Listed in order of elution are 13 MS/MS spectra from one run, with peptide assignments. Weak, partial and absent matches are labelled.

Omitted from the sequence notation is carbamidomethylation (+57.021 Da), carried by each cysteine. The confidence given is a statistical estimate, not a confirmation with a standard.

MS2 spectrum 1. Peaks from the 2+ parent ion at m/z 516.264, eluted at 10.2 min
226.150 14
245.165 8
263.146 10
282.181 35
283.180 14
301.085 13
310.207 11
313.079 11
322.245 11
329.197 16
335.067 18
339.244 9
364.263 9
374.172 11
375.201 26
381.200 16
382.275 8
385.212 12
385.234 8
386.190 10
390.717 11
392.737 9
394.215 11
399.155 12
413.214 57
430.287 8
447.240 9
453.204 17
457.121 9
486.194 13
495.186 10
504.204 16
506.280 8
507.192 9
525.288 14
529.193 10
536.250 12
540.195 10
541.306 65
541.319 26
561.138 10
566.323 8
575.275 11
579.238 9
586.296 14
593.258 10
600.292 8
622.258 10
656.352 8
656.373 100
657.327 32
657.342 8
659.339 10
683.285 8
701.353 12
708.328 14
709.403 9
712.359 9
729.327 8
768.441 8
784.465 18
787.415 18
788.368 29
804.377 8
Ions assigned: 375.20: y3 +MPK, 656.37: y6 +PLA, 784.47: y7 +K, 392.74: y7^2, 586.30: b5, 657.34: b6 +A, 788.37: b7 +M, 226.15: y2-H2O, 282.18: internal PLA, 413.21: internal PLAM
Top hit: SCKPLAMPK - confident
PTMs: only the fixed ones
Formula: C44H78N12O12S2
Monoisotopic mass: 1030.5304 Da
Matched intensity: 31%

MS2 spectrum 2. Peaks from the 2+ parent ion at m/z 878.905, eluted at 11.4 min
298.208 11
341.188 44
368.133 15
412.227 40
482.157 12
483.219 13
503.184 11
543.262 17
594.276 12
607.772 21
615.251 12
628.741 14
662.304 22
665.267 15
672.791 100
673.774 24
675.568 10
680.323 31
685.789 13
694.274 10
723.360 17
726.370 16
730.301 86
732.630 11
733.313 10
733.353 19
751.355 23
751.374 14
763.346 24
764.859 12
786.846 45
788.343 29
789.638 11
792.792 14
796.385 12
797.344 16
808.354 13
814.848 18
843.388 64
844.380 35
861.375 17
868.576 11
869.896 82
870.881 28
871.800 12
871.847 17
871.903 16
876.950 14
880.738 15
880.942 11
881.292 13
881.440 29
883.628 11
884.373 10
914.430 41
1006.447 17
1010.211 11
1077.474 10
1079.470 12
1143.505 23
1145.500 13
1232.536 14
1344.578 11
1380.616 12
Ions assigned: 341.19: y3 +HGK, 412.23: y4 +A, 543.26: y5 +M, 680.32: y6 +H, 843.39: y7 +Y, 1006.45: y8 +Y, 1143.51: y9 +H, 1344.58: y11 +NS, 672.79: y11^2, 730.30: y12^2 +N(+0.98), 786.85: y13^2 +L, 298.21: b3 +ALL, 751.37: b7, 914.43: b8 +Y, 1077.47: b9 +Y, 607.77: b10^2 +H, 733.35: b7-H2O, 797.34: b14-NH3^2, 869.90: precursor-H2O^2
Top hit: ALLN(+0.98)NSHYYHMAHGK - confident
PTMs: deamidation on N4
Formula: C78H113N23O22S
Monoisotopic mass: 1755.8151 Da
Matched intensity: 50%

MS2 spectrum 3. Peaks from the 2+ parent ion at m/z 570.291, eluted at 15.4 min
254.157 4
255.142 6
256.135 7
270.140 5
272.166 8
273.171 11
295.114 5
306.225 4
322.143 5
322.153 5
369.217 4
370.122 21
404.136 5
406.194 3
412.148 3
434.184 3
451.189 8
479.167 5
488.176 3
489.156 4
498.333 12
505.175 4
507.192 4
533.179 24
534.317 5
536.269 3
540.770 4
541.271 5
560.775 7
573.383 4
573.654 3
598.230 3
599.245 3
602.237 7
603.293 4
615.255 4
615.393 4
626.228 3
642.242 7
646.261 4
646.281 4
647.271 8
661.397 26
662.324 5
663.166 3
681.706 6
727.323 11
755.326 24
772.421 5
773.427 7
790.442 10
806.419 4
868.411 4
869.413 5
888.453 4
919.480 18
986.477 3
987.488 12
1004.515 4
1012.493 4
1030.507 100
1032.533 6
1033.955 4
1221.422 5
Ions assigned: 272.17: y2 +PR, 498.33: y4 +LL, 661.40: y5 +Y, 790.44: y6 +E, 919.48: y7 +E, 642.24: b5, 755.33: b6 +L, 868.41: b7 +L, 254.16: y2-H2O, 255.14: y2-NH3, 772.42: y6-H2O, 322.15: a3, 406.19: internal EYL
Top hit: HT(-18.01)EEYLLPR - fairly confident
PTMs: dehydration on T2
Formula: C52H78N14O15
Monoisotopic mass: 1138.5771 Da
Matched intensity: 26%

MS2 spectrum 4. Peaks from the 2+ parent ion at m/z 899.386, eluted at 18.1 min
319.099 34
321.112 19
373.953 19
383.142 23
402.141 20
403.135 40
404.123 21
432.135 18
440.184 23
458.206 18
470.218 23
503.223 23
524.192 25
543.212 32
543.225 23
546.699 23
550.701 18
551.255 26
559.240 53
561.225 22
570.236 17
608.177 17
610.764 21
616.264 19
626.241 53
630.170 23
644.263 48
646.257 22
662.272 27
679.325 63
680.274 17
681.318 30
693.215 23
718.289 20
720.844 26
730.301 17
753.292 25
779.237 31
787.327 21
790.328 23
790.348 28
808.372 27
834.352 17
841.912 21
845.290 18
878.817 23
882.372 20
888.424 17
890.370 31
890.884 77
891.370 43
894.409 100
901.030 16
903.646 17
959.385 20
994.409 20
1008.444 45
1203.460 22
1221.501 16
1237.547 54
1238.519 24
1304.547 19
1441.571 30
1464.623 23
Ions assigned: 551.26: y4, 679.33: y5 +Q, 894.41: y7 +SQ, 1008.44: y8 +N, 1237.55: y10 +TQ, 561.23: b5, 662.27: b6 +T, 790.33: b7 +Q, 790.35: y6-NH3, 610.76: y10-NH3^2, 543.21: b5-H2O, 644.26: b6-H2O, 890.88: precursor-NH3^2, 503.22: internal CITQ
Top hit: EGTCITQNSQQCMLK - fairly confident
PTMs: only the fixed ones
Formula: C70H120N22O27S3
Monoisotopic mass: 1796.7855 Da
Matched intensity: 33%

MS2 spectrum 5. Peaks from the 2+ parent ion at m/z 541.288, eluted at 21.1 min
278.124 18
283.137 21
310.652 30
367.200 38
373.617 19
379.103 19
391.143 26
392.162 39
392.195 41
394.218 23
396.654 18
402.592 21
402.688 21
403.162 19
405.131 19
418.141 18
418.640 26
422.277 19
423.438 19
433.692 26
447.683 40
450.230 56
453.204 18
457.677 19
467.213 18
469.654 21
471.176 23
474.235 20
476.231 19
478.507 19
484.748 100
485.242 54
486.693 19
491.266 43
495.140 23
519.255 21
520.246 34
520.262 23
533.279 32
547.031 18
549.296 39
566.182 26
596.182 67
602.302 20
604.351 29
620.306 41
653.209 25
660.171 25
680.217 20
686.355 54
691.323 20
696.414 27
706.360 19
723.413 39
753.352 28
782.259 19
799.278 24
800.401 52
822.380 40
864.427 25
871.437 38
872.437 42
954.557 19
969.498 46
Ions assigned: 450.23: y4, 549.30: y5 +V, 686.36: y6 +H, 800.40: y7 +N, 871.44: y8 +A, 484.75: y9^2 +P, 533.28: b5, 367.20: b7^2 +VT, 864.43: b8 +M, 392.20: y7-NH3^2, 476.23: y9-NH3^2, 283.14: internal PAN, 620.31: internal PANHVT, 872.44: y8 13C
Top hit: LPANHVTMAK - confident
PTMs: none
Formula: C47H80N14O13S
Monoisotopic mass: 1080.5750 Da
Matched intensity: 32%

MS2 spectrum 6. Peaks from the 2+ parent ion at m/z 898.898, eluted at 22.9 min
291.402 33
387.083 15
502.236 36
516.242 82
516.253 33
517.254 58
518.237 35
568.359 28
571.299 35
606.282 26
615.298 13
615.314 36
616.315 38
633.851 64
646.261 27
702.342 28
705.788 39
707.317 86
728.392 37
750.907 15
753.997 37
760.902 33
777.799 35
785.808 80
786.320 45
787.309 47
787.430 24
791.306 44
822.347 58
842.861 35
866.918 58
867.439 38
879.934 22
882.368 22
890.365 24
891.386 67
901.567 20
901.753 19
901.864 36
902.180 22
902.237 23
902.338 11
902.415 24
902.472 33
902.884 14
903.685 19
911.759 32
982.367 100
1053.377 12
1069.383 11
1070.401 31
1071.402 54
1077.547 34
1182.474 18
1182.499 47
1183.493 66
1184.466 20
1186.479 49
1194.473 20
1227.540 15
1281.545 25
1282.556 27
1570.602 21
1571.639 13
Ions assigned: 707.32: y7, 822.35: y8 +D, 982.37: y9 +C, 1069.38: y10 +S, 1182.50: y11 +L, 1281.55: y12 +V, 705.79: y13^2 +E, 1570.60: y14 +C, 785.81: y14^2, 516.25: b4, 615.31: b5 +V, 728.39: b6 +L, 1227.54: b10, 1183.49: y11 13C, 1282.56: y12 13C
Top hit: ILCEVLSCDHN(-17.03)GGSPR - leaning

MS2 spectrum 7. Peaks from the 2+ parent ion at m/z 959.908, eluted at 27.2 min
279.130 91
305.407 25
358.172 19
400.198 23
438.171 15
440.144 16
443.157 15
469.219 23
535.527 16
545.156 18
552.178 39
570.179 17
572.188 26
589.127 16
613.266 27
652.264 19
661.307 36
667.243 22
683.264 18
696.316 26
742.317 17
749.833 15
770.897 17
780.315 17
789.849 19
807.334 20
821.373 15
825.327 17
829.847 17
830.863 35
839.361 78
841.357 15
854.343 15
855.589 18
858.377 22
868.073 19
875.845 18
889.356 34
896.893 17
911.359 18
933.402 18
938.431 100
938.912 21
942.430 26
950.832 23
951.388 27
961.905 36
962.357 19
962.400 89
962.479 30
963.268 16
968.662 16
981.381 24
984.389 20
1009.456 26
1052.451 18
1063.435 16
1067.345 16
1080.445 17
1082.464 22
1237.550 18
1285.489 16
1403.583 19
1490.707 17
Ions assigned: 279.13: y2 +PY, 839.36: y7, 938.43: y8 +V, 1009.46: y9 +A, 1237.55: y11 +NN, 830.86: y14^2 +YM(+15.99)L, 981.38: b8, 1080.45: b9 +V, 1063.44: b9-NH3, 1052.45: a9, 951.39: precursor-NH3^2, 440.14: internal EYM(+15.99)
Top hit: EEYM(+15.99)LNNAVGSCQKPY - leaning

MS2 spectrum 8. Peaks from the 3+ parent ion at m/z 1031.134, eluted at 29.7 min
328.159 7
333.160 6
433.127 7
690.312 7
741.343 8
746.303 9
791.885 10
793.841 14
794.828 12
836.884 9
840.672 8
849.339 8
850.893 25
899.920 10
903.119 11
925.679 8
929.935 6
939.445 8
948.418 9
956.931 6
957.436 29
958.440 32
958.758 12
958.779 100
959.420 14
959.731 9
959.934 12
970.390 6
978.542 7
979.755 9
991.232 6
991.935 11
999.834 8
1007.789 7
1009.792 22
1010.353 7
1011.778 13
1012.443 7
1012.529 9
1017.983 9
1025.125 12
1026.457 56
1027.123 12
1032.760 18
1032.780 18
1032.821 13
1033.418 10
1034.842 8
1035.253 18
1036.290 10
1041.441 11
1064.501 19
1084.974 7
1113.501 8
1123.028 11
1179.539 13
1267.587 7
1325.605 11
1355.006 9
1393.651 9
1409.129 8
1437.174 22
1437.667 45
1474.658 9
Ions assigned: 1179.54: y10, 1064.50: y19^2, 1267.59: y22^2 +YQD, 1437.17: y25^2 +PQN, 849.34: b7, 793.84: b14^2, 899.92: b16^2 +IV, 956.93: b17^2 +N, 1409.13: b25^2, 1113.50: y20-NH3^2, 1033.42: b9-H2O, 948.42: b17-NH3^2, 1025.13: precursor-H2O^3, 1437.67: y25^2 13C
Top hit: AM(+15.99)PQNYQDSLGHEVIVNNQCSTNSLQK - tentative

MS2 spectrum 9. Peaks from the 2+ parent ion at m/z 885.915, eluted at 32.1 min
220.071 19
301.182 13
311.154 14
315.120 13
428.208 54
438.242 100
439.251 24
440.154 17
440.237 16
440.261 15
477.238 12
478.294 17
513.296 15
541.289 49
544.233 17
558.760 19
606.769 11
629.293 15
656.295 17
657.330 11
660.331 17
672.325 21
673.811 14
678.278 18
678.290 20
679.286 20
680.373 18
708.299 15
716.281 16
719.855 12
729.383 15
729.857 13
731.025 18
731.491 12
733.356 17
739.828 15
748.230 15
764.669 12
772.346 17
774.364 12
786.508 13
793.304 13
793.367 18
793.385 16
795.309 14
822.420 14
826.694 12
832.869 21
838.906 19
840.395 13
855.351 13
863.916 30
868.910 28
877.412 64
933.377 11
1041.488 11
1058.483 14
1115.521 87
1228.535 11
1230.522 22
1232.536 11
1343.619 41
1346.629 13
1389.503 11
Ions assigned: 301.18: y3 +GPK, 438.24: y4 +H, 656.30: y5 +W(+31.99), 1230.52: y10, 1343.62: y11 +I, 672.33: y11^2, 793.39: y13^2 +EL, 315.12: b3 +NAE, 428.21: b4 +L, 541.29: b5 +I, 840.40: b8 +DPS, 1115.52: b10 +FQ, 606.77: y10-H2O^2, 719.86: y12-H2O^2, 513.30: a5, 877.41: precursor-NH3^2, 439.25: internal LIDP, 678.28: internal PSFQW(+31.99)
Top hit: NAELIDPSFQW(+31.99)HGPK - fairly confident
PTMs: dioxidation on W11
Formula: C80H115N21O25
Monoisotopic mass: 1769.8373 Da
Matched intensity: 45%

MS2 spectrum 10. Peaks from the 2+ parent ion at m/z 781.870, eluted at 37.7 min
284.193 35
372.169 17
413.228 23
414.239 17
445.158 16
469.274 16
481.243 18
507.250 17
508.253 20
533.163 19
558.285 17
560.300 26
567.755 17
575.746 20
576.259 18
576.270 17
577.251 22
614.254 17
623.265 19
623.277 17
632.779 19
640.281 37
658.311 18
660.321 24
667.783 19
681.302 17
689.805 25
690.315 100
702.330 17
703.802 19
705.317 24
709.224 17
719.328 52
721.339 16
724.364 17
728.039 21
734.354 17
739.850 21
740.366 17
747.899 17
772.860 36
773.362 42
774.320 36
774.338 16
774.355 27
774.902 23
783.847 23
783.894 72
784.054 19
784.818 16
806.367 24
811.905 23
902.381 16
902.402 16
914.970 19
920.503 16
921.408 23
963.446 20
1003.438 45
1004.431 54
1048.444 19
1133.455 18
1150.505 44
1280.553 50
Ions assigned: 507.25: y4, 719.33: y6 +PD, 806.37: y7 +S, 1003.44: y9 +T(-18.01)N, 1150.51: y10 +F, 640.28: y11^2 +E, 689.81: y12^2 +V, 284.19: b3 +ALV, 560.30: b5 +EF, 902.38: y8-H2O, 681.30: y12-NH3^2, 772.86: precursor-H2O^2, 773.36: precursor-NH3^2
Top hit: ALVEFT(-18.01)NSPDCLSK - doubtful; ALVEFTNS(-18.01)PDCLSK - doubtful
The fragments leave the site open.

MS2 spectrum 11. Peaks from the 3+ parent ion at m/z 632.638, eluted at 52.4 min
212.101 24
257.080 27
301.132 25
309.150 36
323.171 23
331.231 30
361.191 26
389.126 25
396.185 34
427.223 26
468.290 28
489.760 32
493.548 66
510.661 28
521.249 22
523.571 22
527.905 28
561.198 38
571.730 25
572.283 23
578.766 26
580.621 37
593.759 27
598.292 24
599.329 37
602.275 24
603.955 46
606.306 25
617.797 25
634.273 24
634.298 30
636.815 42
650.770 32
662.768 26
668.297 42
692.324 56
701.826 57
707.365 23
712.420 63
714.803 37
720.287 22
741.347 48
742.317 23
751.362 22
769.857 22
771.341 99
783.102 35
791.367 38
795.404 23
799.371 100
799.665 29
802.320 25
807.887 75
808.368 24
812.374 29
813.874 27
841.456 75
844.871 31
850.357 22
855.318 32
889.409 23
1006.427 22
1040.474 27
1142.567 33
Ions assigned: 331.23: y3 +ALK, 468.29: y4 +H, 599.33: y5 +M, 712.42: y6 +I, 841.46: y7 +E, 489.76: y8^2 +H, 636.82: y10^2 +MY, 807.89: y13^2 +NVE, 396.19: b4, 692.32: y11-H2O^2, 799.37: y13-NH3^2
Top hit: N(-17.03)ALNVEMYHEIMHALK - tentative; NALN(-17.03)VEMYHEIMHALK - doubtful
The fragments leave the site open.

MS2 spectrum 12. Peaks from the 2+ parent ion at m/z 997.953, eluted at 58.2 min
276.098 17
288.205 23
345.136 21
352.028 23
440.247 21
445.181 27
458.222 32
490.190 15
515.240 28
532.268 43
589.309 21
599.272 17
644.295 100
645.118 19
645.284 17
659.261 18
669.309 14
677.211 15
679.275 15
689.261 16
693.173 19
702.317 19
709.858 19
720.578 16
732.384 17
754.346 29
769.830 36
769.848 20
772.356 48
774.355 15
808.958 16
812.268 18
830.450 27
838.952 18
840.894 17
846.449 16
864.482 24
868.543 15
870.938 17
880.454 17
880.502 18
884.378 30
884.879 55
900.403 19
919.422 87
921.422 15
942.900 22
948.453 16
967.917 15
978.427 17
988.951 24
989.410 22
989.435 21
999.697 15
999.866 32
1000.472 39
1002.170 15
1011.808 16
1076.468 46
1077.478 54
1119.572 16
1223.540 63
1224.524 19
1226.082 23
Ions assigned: 288.21: y2 +IR, 532.27: y4 +ED, 732.38: y6 +SL, 1076.47: y10, 1223.54: y11 +F, 884.38: y16^2, 458.22: b4, 644.30: b5 +W, 772.36: b7 +GA, 919.42: b8 +F, 515.24: y4-NH3, 754.35: b7-H2O, 988.95: precursor-H2O^2, 989.44: precursor-NH3^2, 345.14: internal NTE, 884.88: y16^2 13C, 1077.48: y10 13C
Top hit: INTEWGAFGDDGSLEDIR - leaning

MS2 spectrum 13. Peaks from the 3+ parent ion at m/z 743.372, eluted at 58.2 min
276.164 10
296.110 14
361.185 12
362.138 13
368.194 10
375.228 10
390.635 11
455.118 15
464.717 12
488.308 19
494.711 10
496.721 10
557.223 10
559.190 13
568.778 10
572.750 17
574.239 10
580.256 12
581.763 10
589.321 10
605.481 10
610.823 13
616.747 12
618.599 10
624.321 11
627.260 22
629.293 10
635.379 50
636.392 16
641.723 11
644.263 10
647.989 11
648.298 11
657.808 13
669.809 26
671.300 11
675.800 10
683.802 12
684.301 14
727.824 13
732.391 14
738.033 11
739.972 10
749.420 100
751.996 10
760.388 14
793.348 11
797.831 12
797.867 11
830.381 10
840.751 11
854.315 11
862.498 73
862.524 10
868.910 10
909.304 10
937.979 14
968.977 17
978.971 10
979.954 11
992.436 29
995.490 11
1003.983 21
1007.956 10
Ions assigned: 276.16: y2 +TR, 375.23: y3 +V, 488.31: y4 +L, 635.38: y5 +F, 749.42: y6 +N, 862.50: y7 +I, 968.98: y16^2, 793.35: b6, 992.44: b8 +AQ, 496.72: b8^2, 627.26: b10^2 +CT, 683.80: b11^2 +L, 732.39: y6-NH3, 684.30: b11^2 13C
Top hit: YKPEM(+15.99)QAQCTLINFLVTR - confident
PTMs: oxidation on M5
Formula: C98H158N26O29S2
Monoisotopic mass: 2227.1129 Da
Matched intensity: 40%

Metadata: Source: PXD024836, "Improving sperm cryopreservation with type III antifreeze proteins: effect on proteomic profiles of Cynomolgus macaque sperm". Sample conditions: organism: Macaca fascicularis; material: sperm. enzyme=trypsin. For these measurements the instrument was timsTOF Pro.